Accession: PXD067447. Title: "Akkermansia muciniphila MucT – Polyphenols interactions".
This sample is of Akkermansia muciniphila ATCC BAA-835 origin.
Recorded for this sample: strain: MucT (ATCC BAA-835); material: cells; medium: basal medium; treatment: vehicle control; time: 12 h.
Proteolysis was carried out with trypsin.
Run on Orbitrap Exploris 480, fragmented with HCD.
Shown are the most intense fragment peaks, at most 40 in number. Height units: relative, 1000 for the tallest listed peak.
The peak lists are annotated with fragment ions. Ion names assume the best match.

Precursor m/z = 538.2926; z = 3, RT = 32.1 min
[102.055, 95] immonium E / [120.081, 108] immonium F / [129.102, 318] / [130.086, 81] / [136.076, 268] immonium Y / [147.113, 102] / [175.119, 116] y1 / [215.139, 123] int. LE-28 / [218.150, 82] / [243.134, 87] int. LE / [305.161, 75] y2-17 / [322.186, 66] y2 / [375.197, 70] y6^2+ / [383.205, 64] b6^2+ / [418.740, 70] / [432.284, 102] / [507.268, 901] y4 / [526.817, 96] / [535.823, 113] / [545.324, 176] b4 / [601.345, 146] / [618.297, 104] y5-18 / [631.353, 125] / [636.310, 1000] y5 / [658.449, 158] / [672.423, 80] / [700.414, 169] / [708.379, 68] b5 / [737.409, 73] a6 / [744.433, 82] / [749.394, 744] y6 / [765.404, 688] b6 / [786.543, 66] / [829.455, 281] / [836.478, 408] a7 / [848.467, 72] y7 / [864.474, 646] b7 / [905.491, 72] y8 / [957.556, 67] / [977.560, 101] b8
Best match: LRFQYGVLEGQFR, 0.99
Elemental formula: C75H113N21O19; Calculated mass: 1611.8522 Da; Mass error: +2.4 ppm; Intensity explained: 74%; Bonds covered: 8 of 12; Protein: Small ribosomal subunit protein uS4 (rpsD, B2UNG3); Residues: 58-70; Residues whose order the peaks leave open: L1-Q4, G10-Q11
Another precursor seems to contribute: ALRPYVEKLITLAK, 3+, precursor 539.00. Ions: 147.11 = y1, 218.15 = y2, 432.28 = y4, 601.35 = b5, 658.45 = y6, 700.41 = b6, 786.54 = y7, 829.46 = b7, 957.56 = b8